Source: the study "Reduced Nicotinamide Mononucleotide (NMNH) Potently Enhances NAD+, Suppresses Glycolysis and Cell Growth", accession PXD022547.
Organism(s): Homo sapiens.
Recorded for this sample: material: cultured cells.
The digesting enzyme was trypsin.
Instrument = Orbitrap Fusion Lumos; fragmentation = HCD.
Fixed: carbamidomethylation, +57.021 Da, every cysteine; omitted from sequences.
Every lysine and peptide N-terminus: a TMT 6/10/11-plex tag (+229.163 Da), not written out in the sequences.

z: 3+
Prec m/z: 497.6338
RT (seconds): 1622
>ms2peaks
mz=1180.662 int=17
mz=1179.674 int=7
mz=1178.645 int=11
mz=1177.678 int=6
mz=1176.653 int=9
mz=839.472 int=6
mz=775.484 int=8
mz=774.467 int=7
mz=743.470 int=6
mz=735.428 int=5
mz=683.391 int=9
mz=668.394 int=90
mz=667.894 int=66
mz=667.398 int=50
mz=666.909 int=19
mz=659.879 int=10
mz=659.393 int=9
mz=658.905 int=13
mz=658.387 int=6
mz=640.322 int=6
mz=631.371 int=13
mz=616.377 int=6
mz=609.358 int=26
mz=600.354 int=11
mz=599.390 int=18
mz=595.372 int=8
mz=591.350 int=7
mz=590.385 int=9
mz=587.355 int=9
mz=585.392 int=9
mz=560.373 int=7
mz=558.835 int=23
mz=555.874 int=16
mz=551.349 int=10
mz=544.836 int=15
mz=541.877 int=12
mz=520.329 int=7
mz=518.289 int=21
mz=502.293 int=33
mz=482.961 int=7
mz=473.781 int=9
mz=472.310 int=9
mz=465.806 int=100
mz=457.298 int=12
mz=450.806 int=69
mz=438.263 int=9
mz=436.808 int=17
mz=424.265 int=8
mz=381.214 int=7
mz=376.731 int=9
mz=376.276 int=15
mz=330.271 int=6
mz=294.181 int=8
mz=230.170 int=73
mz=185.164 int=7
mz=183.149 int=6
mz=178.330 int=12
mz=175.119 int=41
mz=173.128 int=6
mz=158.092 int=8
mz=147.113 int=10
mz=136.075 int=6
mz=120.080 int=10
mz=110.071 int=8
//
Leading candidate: CKQAGITVR [99%]
Modifications: only the fixed ones | Elemental formula: C58[13C]8H117N17[15N]2O17S | Error: -0.6 ppm | Bond coverage: 7 of 8 | From protein: Plasma membrane calcium-transporting ATPase 4 (ATP2B4, P23634) | Residues: 685-693 | Protein's organism: Homo sapiens | Precursor neutral mass: 1489.880 Da | Order taken from the database: K2-Q3
What each peak is:
ion	m/z
y1	175.12
y6	616.38
y8^2	551.35
b3^2	438.26
b4^2	473.78
b5^2	502.29
b6^2	558.84
b7^2	609.36
y1-NH3	158.09
b7-H2O^2	600.35
tag ion	230.17